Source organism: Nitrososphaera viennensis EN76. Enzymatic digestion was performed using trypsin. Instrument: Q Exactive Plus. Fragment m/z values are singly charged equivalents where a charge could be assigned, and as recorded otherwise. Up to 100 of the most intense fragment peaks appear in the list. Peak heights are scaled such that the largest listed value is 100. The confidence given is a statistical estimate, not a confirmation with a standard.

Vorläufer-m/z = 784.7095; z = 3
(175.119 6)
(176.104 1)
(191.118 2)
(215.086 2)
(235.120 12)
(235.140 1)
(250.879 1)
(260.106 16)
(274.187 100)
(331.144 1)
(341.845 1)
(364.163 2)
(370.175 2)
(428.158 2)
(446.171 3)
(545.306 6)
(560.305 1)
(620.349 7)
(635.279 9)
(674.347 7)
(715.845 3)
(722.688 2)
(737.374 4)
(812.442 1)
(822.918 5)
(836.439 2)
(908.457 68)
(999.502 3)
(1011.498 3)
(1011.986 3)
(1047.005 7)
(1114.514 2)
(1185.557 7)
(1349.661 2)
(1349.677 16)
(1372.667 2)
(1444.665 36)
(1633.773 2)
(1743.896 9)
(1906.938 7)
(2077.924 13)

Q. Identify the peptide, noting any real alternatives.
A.
* AGMADYVTLNRHDPHEGVDVR - 99%

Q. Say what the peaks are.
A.
274.187 y2
908.457 y8
1444.665 b13
260.106 b3
235.120 internal PH
635.279 internal PHEGVD
1743.896 y15
1906.938 y16
674.347 y6
1047.005 y18++
545.306 y5
175.119 y1
822.918 y14++
1011.498 y17++
446.171 b5
715.845 y12++
364.163 internal PHE
428.158 b5-H2O
331.144 b4

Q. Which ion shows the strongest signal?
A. m/z 274.187 is assigned as y2, that is, the last 2 residues (VR), charge 1+.